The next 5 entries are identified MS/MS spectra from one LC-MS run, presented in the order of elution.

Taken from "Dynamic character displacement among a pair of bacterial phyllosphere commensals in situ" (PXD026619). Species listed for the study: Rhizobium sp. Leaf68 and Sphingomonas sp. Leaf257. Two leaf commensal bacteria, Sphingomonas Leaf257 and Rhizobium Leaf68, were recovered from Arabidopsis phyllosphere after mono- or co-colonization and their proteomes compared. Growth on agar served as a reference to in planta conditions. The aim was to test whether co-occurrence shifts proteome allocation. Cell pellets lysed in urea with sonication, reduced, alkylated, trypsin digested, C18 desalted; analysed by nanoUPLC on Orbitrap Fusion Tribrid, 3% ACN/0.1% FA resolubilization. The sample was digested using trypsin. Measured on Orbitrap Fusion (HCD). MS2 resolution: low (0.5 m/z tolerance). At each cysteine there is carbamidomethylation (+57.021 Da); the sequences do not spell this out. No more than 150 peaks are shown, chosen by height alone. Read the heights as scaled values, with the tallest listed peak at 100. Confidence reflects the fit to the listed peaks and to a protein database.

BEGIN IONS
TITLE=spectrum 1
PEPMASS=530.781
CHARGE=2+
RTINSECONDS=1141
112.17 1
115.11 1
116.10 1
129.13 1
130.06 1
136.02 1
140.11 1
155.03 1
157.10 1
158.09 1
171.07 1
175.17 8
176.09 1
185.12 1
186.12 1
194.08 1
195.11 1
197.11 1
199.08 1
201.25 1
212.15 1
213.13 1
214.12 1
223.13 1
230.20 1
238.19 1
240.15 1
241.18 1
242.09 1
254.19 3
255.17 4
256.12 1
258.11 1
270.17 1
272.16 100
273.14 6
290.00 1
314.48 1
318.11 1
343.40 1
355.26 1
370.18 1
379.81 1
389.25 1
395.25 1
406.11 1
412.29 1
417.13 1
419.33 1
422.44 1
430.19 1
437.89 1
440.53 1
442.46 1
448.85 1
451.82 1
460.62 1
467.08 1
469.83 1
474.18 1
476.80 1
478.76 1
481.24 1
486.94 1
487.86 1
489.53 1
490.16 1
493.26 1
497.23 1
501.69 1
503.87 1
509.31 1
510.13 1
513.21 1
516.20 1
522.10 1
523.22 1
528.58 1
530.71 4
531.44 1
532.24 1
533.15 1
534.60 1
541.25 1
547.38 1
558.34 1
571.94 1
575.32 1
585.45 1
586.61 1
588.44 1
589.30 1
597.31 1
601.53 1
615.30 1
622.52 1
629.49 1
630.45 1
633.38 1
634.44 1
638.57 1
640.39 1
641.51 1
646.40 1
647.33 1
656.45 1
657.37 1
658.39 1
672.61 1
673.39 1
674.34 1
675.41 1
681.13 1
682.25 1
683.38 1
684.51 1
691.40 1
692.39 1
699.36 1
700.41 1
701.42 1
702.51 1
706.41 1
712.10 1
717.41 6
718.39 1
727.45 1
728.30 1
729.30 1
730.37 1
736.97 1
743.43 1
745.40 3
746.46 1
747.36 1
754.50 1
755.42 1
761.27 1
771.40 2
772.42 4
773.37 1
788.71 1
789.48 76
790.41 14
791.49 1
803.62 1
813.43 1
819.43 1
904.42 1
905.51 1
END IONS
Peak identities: 175.17: y(1); 254.19: y(2)-18; 255.17: y(2)-17; 272.16: y(2); 772.42: b(7)-17; 773.37: b(7)-17+i; 789.48: b(7); 790.41: b(7)+i
ID: RTPGYVDPR
Match confidence: 0.90
Calculated mass: 1059.5461 Da
Intensity explained: 78%
Backbone bonds with an ion: 2 of 8
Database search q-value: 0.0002

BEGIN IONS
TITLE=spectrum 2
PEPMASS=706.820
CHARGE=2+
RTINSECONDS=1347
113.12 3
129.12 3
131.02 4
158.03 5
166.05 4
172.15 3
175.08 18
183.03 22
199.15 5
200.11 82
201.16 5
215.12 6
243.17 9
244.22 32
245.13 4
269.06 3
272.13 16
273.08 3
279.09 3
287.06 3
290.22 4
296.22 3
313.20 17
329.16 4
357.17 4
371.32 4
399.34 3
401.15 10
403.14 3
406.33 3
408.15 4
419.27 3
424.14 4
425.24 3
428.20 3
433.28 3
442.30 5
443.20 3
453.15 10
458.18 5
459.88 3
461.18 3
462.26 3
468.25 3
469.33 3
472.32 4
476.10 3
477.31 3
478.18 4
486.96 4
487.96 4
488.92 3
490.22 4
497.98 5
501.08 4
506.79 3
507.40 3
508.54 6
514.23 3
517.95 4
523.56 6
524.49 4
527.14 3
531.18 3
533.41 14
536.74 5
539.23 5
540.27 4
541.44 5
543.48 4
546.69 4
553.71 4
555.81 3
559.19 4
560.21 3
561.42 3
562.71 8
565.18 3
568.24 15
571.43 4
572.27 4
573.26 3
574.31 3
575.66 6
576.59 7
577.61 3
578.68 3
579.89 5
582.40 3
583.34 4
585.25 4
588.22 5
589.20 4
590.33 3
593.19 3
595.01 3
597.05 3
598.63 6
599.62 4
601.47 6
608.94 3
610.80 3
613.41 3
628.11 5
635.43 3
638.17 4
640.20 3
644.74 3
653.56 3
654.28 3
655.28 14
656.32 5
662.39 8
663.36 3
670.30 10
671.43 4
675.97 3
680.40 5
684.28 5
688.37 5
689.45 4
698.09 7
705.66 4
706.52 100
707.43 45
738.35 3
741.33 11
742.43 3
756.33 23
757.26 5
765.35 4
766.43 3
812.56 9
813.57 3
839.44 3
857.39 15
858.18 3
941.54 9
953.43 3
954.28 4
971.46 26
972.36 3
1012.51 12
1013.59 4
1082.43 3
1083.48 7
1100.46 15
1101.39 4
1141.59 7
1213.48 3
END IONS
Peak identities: 172.15: a(2); 175.08: y(1); 183.03: b(2)-17; 200.11: b(2); 272.13: y(2)-18; 290.22: y(2); 296.22: b(3)-17; 313.20: b(3); 442.30: b(4); 453.15: y(3); 539.23: b(5)-17; 568.24: y(4); 655.28: y(5); 656.32: y(5)+i; 662.39: y(11)-18^2; 698.09: precursor-18^2; 738.35: y(6)-18; 741.33: b(7)-17; 742.43: b(7)-17+i; 756.33: y(6); 757.26: y(6)+i; 857.39: y(7); 953.43: y(8)-18; 971.46: y(8); 972.36: y(8)+i; 1082.43: y(9)-18; 1083.48: y(9)-17; 1100.46: y(9); 1101.39: y(9)+i
ID: AQIENTTSDYDR
Match confidence: 0.99
Calculated mass: 1411.6216 Da
Intensity explained: 35%
Backbone bonds with an ion: 10 of 11
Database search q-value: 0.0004
From protein: Chaperonin GroEL (groL, A0ABU5LUD5)

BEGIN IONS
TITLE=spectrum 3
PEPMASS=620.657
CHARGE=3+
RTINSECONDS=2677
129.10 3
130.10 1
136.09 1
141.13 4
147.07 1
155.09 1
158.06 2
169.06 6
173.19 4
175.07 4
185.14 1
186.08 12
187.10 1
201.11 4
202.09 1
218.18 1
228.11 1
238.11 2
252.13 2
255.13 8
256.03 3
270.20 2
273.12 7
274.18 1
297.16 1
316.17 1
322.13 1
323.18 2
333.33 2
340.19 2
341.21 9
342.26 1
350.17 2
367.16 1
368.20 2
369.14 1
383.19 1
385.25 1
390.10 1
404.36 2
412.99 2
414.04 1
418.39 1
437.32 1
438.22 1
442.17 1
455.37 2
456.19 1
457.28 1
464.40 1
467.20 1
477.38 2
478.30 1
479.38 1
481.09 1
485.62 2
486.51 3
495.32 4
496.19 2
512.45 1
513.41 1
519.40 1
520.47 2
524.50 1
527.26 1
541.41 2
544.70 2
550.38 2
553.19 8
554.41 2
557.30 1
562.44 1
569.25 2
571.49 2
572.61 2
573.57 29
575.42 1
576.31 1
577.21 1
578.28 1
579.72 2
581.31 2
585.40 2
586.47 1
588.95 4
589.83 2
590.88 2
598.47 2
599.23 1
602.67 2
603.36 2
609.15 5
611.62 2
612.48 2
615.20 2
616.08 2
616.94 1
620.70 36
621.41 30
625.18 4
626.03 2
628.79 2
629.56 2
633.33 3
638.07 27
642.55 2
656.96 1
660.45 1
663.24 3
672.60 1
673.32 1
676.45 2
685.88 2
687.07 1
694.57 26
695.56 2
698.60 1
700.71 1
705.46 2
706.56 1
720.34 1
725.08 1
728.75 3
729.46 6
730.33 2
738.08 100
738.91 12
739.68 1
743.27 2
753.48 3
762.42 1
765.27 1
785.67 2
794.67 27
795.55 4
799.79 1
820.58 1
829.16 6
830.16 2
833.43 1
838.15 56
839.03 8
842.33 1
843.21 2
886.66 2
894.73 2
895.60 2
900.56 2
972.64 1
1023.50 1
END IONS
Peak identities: 169.06: b(2)-17; 175.07: y(1); 186.08: b(2); 255.13: b(3)-18; 273.12: b(3); 333.33: y(3); 368.20: b(4)-18; 495.32: y(9)^2; 544.70: y(10)^2; 553.19: y(16)-18^3; 573.57: y(11)^2; 633.33: y(6); 638.07: y(12)^2; 694.57: y(13)^2; 738.08: y(14)^2; 794.67: y(15)^2; 838.15: y(16)^2
ID: ANSLSLEGVRAENSVGTR
Match confidence: 0.99
Calculated mass: 1858.9497 Da
Intensity explained: 50%
Backbone bonds with an ion: 11 of 17
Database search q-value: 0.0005

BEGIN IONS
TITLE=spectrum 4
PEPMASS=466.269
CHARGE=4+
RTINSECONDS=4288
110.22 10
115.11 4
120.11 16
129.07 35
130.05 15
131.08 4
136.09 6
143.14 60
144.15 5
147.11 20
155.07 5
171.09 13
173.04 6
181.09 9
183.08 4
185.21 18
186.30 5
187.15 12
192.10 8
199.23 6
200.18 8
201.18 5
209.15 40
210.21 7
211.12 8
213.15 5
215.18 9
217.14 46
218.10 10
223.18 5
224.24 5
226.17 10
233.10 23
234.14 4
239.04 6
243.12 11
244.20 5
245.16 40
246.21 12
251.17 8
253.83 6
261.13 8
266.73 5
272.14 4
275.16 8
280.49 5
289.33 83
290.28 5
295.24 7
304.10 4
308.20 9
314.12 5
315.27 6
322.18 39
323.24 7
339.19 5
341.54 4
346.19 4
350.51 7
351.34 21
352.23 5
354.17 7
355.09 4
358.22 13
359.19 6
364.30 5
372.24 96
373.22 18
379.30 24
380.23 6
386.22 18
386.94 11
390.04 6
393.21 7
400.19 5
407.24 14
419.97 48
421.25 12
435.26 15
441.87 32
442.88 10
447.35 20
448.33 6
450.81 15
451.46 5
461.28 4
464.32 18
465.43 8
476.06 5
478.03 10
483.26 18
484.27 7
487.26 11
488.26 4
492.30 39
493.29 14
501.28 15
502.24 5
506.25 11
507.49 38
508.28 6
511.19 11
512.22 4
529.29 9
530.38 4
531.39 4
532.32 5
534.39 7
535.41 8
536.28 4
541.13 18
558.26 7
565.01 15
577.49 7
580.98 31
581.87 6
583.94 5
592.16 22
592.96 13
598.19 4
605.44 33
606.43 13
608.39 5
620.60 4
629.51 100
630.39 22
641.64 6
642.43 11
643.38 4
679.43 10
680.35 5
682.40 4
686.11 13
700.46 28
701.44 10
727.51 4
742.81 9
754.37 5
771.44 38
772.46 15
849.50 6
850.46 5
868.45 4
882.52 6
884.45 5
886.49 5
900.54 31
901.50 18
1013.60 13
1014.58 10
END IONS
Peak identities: 110.22: immonium H; 120.11: immonium F; 129.07: y(1)-18; 143.14: a(2); 147.11: y(1); 171.09: b(2); 224.24: b(3)-18; 251.17: y(5)^2; 275.16: y(3); 372.24: y(4); 373.22: y(4)+i; 379.30: b(4); 380.23: b(4)+i; 419.97: y(12)^3; 450.81: y(9)^2; 483.26: y(5)-18; 492.30: b(5); 493.29: b(5)+i; 501.28: y(5); 502.24: y(5)+i; 507.49: y(10)^2; 580.98: y(11)^2; 605.44: b(6); 606.43: b(6)+i; 629.51: y(6) or y(12)^2; 682.40: y(7)-18; 686.11: y(13)^2; 700.46: y(7); 701.44: y(7)+i; 742.81: y(14)^2; 771.44: y(8); 772.46: y(8)+i; 900.54: y(9); 901.50: y(9)+i; 1013.60: y(10); 1014.58: y(10)+i
ID: AVAHLLPFIEAAKEPGAK
Match confidence: 0.99
Calculated mass: 1861.0462 Da
Intensity explained: 44%
Backbone bonds with an ion: 13 of 17
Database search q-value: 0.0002

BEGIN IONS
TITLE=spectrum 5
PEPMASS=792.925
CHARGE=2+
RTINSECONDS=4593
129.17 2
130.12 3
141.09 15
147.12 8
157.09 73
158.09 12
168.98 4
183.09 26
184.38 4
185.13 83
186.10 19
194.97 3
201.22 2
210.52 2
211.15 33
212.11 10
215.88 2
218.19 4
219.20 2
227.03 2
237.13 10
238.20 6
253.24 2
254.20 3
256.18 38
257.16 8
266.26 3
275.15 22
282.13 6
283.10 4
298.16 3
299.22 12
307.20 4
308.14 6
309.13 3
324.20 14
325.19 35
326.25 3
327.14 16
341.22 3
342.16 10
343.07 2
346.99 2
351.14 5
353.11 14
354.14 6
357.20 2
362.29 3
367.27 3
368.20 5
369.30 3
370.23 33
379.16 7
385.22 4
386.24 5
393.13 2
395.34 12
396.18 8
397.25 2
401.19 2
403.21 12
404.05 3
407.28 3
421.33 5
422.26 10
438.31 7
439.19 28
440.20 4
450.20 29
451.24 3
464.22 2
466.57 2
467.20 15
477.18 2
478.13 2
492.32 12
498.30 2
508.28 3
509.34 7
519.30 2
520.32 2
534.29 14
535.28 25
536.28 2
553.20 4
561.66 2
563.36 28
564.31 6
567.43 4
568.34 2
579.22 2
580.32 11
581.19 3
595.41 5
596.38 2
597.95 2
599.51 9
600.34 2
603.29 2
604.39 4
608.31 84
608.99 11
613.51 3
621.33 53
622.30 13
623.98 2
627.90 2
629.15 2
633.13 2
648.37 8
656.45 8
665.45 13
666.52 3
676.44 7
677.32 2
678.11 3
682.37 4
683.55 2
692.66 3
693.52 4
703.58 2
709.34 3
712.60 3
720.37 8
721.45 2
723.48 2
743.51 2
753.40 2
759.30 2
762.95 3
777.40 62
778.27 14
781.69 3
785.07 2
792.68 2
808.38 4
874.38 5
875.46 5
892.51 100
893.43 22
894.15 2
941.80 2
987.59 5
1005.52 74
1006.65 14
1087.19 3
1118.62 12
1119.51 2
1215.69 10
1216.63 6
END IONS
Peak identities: 130.12: y(1)-17; 147.12: y(1); 157.09: a(2); 185.13: b(2); 218.19: y(2); 256.18: b(3); 275.15: y(3); 342.16: a(4); 353.11: b(4)-17; 370.23: b(4); 385.22: y(4)-18; 386.24: y(4)-17; 403.21: y(4); 404.05: y(4)+i; 439.19: a(5); 450.20: b(5)-17; 451.24: b(5)-17+i; 467.20: b(5); 534.29: y(5); 563.36: b(6)-17; 564.31: b(6)-17+i; 580.32: b(6); 581.19: b(6)+i; 599.51: y(12)-18^2; 603.29: y(6)-18; 608.31: y(12)^2; 621.33: y(6); 622.30: y(6)+i; 656.45: y(13)-18^2; 665.45: a(7) or y(13)^2; 676.44: b(7)-17; 677.32: b(7)-17+i; 693.52: b(7); 720.37: y(7); 721.45: y(7)+i; 777.40: y(8); 778.27: y(8)+i; 808.38: b(8); 874.38: y(9)-18; 892.51: y(9); 893.43: y(9)+i; 987.59: y(10)-18; 1005.52: y(10); 1006.65: y(10)+i; 1118.62: y(11); 1119.51: y(11)+i; 1215.69: y(12); 1216.63: y(12)+i
ID: AIANPLLDGVSMQGAK
Match confidence: 0.99
Calculated mass: 1583.8341 Da
Intensity explained: 64%
Backbone bonds with an ion: 14 of 15
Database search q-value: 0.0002